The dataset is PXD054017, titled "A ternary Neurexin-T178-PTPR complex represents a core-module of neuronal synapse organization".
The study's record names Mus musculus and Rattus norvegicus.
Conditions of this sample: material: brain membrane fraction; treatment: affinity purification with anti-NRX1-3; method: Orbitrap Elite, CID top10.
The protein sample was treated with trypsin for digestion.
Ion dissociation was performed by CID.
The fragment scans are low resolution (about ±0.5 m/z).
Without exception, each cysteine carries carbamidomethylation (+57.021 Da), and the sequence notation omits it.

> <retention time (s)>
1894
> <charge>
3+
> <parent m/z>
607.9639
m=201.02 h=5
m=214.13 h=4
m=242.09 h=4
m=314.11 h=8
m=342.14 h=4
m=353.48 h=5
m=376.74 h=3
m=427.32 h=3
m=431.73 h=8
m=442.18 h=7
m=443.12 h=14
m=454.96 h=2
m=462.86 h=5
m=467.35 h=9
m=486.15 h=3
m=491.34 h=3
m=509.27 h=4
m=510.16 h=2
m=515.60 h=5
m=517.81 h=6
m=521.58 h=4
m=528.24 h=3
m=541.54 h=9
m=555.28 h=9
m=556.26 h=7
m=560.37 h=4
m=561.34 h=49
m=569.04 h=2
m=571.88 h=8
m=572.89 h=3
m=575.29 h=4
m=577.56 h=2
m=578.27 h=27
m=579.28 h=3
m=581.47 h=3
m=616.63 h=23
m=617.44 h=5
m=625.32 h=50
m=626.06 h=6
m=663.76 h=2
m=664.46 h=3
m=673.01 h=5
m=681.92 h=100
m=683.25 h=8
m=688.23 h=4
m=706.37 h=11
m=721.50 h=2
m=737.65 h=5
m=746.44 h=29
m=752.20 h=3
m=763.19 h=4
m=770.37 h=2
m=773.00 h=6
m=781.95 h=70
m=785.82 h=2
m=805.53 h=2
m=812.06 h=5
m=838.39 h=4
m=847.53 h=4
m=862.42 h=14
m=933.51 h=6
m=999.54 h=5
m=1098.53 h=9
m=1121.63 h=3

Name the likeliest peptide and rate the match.
QMAEIQSTAGVKPSCSK
Estimated confidence: very strong

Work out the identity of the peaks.
b2-18 at 242.09, b3-17 at 314.11, y8^2 at 431.73, b4-18 at 442.18, b4-17 at 443.12, y9^2 at 467.35, y10^2 at 517.81, b5-18 at 555.28, y11^2 at 561.34, y5 at 578.27, y5 M+1 at 579.28, y12-18^2 or y12-17^2 at 616.63, y12^2 at 625.32, y13^2 at 681.92, y6 at 706.37, y14^2 at 746.44, b7-18 at 770.37, y15^2 at 781.95, y7 at 805.53, y16^2 at 847.53, y8 at 862.42, y9 at 933.51, b11-18 at 1098.53, y11 at 1121.63